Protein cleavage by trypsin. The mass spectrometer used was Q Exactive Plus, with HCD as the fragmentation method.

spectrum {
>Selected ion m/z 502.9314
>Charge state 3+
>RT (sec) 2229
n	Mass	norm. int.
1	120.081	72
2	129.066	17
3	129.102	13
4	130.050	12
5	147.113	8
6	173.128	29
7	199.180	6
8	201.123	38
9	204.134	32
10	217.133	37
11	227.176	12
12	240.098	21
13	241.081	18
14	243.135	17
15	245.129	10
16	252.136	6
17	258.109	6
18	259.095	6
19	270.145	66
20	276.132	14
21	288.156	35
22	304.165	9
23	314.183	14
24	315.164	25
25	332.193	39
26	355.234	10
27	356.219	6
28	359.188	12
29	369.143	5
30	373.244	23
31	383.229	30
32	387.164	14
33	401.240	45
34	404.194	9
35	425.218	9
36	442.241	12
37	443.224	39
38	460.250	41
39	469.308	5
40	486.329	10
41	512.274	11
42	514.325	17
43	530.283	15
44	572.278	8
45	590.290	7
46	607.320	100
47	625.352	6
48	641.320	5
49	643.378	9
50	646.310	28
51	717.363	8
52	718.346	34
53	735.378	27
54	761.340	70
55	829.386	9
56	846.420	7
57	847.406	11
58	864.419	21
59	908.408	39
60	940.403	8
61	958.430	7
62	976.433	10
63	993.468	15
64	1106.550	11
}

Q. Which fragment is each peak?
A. [(147.113, "y1+ +K"), (204.134, "y2+ +G"), (332.193, "y3+ +Q"), (460.250, "y4+ +Q"), (607.320, "y5+ +F"), (304.165, "y5++"), (735.378, "y6+ +Q"), (864.419, "y7+ +E"), (993.468, "y8+ +E"), (1106.550, "y9+ +L"), (201.123, "b2+ +IS"), (288.156, "b3+ +S"), (401.240, "b4+ +L"), (514.325, "b5+ +L"), (643.378, "b6+ +E"), (129.102, "y1-H2O+"), (314.183, "y3-H2O+"), (315.164, "y3-NH3+"), (442.241, "y4-H2O+"), (443.224, "y4-NH3+"), (590.290, "y5-NH3+"), (718.346, "y6-NH3+"), (846.420, "y7-H2O+"), (847.406, "y7-NH3+"), (976.433, "y8-NH3+"), (270.145, "b3-H2O+"), (383.229, "b4-H2O+"), (625.352, "b6-H2O+"), (173.128, "a2+"), (373.244, "a4+"), (486.329, "a5+"), (199.180, "internal LL-CO"), (227.176, "internal LL"), (240.098, "internal EQ-H2O"), (241.081, "internal EE-H2O"), (243.135, "internal LE"), (258.109, "internal EQ"), (259.095, "internal EE"), (276.132, "internal QF"), (356.219, "internal LLE"), (404.194, "internal QFQ"), (120.081, "immonium F")]

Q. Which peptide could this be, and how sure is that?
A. ISSLLEEQFQQGK
Probability: 0.99
Lower-ranked matches: n/a

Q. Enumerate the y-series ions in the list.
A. y1, y2, y3, y4, y5, y6, y7, y8 and y9.

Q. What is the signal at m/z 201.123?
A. The ion at m/z 201.123 is b2+, corresponding to the first 2 residues (IS), charge 1+.